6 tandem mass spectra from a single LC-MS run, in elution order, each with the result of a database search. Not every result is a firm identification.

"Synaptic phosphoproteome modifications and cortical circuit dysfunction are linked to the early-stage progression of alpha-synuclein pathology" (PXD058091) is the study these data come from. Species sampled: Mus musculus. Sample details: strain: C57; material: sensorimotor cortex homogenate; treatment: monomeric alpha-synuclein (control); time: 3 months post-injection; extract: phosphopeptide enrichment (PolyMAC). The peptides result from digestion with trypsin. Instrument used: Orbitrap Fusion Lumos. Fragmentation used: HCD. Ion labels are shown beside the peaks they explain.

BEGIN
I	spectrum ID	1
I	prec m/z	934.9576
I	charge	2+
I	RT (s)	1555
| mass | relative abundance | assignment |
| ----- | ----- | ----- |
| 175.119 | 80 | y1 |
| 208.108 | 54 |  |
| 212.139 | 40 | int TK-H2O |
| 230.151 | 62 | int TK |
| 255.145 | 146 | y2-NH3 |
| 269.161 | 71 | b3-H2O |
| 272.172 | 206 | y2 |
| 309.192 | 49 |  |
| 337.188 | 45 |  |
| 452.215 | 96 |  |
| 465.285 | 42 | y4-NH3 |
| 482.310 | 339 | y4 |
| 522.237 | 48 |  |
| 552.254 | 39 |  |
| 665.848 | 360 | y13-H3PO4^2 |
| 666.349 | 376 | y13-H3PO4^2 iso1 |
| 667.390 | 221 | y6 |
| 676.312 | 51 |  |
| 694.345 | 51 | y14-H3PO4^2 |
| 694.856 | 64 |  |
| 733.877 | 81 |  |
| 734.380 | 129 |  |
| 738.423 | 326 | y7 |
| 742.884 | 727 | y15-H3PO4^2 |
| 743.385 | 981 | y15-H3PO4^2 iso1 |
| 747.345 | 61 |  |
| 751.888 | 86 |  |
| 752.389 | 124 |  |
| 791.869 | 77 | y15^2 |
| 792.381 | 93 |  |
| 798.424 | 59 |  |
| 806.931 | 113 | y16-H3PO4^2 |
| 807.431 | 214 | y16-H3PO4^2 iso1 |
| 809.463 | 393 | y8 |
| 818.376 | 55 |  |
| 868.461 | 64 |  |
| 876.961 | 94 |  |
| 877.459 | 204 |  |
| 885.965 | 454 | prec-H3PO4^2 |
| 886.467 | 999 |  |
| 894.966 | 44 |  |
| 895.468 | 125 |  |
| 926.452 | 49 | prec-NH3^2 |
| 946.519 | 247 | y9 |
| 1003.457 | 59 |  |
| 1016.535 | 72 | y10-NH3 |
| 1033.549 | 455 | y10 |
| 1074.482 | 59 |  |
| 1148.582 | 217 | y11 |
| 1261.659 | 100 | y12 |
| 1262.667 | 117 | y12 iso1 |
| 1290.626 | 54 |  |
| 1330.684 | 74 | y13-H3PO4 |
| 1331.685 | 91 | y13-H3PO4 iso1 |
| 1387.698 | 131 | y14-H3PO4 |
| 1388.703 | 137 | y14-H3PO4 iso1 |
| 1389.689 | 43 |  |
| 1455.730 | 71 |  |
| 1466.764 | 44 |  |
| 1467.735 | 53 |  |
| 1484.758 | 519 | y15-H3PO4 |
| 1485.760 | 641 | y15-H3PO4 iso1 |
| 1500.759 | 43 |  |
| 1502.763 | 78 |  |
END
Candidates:
- GTKPGS[+79.9663]LDSHAAGQPLPR [confident, 99%]
Molecular formula: C76H126N25O28P | Calculated mass: 1867.8942 Da | Precursor mass error: +3.5 ppm | Intensity explained: 72% | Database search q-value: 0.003

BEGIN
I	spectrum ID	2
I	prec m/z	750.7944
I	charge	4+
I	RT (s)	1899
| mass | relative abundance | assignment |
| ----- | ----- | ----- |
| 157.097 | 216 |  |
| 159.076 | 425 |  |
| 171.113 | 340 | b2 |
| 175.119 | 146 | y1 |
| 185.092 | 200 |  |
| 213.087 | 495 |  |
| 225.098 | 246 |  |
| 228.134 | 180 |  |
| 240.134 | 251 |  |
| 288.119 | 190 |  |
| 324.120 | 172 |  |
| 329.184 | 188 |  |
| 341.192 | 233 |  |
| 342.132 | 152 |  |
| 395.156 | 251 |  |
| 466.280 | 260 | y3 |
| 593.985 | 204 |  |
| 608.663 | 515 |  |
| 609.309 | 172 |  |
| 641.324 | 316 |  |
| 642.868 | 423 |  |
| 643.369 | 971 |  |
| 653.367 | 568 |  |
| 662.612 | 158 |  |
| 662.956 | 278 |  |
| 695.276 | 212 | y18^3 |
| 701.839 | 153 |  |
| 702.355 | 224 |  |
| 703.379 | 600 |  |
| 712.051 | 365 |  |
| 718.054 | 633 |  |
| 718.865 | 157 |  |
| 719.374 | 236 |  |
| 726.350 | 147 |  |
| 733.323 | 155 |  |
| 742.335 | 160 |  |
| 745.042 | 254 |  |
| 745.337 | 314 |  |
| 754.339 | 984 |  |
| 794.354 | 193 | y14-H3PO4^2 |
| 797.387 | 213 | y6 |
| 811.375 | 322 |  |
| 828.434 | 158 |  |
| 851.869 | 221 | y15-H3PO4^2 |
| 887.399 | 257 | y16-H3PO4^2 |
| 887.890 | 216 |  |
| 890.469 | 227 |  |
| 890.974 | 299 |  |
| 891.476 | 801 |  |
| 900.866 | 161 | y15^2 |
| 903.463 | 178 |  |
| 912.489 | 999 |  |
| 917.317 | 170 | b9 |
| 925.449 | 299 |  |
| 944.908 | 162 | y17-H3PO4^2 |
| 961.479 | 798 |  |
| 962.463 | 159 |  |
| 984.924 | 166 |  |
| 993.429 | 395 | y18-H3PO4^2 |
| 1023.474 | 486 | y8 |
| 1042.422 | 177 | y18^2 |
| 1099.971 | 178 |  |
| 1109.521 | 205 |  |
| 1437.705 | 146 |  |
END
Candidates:
- GLN[+0.9840]GC[+57.0215]DSPDPDADDS[+79.9663]VGHSPESEDKYR [leaning, 80%]
- GLNGC[+57.0215]DSPDPDADDS[+79.9663]VGHSPESEDKYR picked at isotope +1 [doubtful, 5%]
- other [doubtful, 15%]
Deamidation and a 13C precursor both add about 1 Da.
Species: Mus musculus

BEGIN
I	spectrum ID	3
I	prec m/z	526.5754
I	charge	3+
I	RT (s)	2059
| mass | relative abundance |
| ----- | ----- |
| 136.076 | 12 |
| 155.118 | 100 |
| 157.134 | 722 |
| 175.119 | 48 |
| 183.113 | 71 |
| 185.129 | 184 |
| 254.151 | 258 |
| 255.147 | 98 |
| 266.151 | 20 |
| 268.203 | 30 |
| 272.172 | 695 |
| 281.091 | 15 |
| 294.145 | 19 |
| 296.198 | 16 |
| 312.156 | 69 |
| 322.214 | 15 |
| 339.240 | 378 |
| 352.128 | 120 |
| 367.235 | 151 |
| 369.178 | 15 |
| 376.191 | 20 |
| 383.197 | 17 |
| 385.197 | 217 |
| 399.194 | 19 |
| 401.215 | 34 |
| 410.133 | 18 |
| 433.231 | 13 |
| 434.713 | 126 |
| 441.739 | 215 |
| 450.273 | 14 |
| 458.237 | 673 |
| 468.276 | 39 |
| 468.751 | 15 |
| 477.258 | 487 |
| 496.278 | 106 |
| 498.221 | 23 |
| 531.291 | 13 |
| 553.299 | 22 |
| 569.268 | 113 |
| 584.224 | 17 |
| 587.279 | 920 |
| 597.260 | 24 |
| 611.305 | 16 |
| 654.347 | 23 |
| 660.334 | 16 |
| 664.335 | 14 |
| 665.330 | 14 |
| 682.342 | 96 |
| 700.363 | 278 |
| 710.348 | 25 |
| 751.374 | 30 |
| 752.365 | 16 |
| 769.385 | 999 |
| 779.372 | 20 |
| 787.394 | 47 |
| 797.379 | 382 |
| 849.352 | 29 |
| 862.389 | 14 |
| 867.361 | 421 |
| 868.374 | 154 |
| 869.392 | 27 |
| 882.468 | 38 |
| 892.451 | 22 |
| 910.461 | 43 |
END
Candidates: no reliable match

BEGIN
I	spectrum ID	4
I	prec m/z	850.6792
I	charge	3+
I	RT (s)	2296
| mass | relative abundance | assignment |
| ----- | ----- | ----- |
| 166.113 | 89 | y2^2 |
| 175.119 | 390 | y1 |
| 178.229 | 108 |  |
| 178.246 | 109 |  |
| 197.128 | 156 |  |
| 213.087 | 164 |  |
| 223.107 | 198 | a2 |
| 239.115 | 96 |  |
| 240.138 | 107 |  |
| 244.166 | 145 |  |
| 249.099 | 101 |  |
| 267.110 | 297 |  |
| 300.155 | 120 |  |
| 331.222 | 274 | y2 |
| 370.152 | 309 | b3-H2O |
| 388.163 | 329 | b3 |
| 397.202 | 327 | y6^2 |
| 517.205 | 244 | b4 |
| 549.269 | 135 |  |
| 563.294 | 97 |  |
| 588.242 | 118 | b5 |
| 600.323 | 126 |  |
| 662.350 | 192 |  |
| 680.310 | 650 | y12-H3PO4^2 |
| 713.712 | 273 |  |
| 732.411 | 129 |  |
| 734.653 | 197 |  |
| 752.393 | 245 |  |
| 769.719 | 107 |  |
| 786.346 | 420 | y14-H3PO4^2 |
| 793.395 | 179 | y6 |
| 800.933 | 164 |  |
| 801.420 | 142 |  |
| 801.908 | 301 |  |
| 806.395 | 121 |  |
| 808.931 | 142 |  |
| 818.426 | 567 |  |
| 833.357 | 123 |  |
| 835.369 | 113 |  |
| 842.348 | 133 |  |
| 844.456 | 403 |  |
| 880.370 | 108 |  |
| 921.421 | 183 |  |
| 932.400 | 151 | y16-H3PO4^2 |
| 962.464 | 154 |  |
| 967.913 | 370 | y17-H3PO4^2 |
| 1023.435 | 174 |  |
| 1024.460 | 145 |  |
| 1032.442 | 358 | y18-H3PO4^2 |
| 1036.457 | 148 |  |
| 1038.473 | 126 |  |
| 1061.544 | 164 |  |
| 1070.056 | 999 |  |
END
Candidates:
- SYHEAYEPDYGGGYS[+79.9663]PSYDRR picked at isotope +1 [leaning, 75%]
- other [doubtful, 25%]

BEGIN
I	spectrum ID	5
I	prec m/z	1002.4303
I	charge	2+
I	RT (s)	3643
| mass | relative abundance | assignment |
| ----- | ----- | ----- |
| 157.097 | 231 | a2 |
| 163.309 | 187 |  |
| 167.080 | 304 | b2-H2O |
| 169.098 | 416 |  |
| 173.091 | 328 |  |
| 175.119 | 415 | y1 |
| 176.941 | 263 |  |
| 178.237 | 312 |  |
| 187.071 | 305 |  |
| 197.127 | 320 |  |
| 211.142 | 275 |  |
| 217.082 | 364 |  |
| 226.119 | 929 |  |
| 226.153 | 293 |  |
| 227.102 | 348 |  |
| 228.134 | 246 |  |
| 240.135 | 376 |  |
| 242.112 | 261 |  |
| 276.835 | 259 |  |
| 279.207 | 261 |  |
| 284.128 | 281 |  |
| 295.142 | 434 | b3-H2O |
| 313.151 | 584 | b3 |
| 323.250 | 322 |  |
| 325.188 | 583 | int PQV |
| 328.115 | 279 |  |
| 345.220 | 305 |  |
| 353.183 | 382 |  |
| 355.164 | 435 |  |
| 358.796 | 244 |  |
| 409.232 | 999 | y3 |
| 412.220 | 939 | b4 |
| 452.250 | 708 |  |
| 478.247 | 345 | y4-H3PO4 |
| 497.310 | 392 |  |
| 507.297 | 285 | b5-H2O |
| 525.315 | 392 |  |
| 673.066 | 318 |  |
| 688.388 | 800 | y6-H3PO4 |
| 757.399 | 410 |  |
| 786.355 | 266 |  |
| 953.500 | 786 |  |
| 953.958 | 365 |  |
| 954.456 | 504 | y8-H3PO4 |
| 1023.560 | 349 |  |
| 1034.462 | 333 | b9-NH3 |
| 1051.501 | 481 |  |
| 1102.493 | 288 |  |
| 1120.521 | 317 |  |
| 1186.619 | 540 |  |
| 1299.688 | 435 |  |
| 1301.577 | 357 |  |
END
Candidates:
- SPQVLYS[+79.9663]PVS[+79.9663]PLS[+79.9663]PHR [leaning, 70%]
- SPQVLY[+79.9663]SPVS[+79.9663]PLS[+79.9663]PHR [doubtful, 20%]
These differ only in where the modification sits.
Species: Mus musculus

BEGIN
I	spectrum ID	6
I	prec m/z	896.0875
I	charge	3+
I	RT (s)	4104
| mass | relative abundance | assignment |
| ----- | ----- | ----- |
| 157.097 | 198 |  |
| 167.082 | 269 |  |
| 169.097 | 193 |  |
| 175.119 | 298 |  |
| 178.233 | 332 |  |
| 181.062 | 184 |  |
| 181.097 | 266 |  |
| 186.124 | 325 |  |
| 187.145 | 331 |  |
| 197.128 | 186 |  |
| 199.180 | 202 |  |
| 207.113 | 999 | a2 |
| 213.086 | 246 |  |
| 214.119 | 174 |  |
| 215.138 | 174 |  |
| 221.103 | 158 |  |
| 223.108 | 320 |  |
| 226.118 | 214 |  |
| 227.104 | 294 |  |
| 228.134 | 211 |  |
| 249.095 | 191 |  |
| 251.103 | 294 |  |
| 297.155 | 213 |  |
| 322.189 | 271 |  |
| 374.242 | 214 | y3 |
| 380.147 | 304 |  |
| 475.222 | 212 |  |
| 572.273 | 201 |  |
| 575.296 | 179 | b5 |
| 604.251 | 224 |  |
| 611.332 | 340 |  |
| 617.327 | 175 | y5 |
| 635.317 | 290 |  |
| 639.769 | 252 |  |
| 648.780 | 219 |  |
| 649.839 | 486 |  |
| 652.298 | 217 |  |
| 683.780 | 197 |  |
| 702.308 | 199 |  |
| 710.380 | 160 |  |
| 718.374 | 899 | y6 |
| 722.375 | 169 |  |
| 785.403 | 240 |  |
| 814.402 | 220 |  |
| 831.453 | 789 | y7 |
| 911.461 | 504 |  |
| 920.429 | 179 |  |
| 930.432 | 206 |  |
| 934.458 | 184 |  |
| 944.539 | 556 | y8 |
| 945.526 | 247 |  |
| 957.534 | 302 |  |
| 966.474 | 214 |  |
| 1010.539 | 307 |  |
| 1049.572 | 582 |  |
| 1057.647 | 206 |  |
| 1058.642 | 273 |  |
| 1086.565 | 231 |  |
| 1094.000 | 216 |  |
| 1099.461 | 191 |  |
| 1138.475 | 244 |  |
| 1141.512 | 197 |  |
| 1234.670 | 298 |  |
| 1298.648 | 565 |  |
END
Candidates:
- SFPSRS[+79.9663]PSQGDEDSALILTQDNLK picked at isotope +1 [tentative, 50%]
- SFPSRSPS[+79.9663]QGDEDSALILTQDNLK picked at isotope +1 [doubtful, 15%]
- SFPSRSPSQGDEDS[+79.9663]ALILTQDNLK picked at isotope +1 [doubtful, 10%]
- S[+79.9663]FPSRSPSQGDEDSALILTQDNLK picked at isotope +1 [doubtful, 10%]
- other [doubtful, 15%]
These differ only in where the modification sits.
Species: Mus musculus